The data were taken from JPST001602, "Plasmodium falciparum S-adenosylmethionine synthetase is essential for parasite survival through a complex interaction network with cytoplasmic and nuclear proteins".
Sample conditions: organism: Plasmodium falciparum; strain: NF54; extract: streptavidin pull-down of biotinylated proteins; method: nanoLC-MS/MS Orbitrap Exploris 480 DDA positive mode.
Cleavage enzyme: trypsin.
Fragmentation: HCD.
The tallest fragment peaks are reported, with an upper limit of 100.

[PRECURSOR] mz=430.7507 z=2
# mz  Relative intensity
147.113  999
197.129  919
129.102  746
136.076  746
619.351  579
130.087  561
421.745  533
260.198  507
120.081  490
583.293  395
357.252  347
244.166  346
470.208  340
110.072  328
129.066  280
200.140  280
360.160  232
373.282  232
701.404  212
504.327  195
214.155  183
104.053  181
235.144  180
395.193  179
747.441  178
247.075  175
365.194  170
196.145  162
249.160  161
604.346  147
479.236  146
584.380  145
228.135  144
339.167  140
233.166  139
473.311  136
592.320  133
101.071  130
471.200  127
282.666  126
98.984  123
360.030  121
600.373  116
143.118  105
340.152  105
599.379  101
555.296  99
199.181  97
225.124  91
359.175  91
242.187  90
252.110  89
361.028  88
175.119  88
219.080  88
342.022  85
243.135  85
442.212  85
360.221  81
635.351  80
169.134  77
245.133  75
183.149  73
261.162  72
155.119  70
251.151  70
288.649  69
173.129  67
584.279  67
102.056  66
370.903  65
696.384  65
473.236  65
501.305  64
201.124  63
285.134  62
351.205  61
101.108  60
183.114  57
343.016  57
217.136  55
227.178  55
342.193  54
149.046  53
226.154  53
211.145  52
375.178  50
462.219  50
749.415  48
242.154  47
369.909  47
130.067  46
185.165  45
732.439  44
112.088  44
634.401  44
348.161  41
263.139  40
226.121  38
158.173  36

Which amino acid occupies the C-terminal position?
Lysine, i.e. K.

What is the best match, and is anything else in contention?
#1 QIDMLLK [firm]

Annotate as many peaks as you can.
101.071 a1
101.108 imm. K
104.053 imm. M
129.102 y1-H2O
130.087 y1-NH3
147.113 y1
214.155 a2
225.124 b2-NH3
242.154 b2
242.187 y2-H2O
260.198 y2
339.167 b3-H2O
340.152 b3-NH3
360.160 int IDM
373.282 y3
421.745 precursor-H2O²⁺
470.208 b4-H2O
504.327 y4
583.293 b5-H2O
584.279 b5-NH3
619.351 y5
696.384 b6-H2O
732.439 y6
Likely co-fragmented peptide: LFVGSIPK (2+), giving y2 244.166, b2 261.162, y3 357.252, y5 501.305, y6 600.373, y7 747.441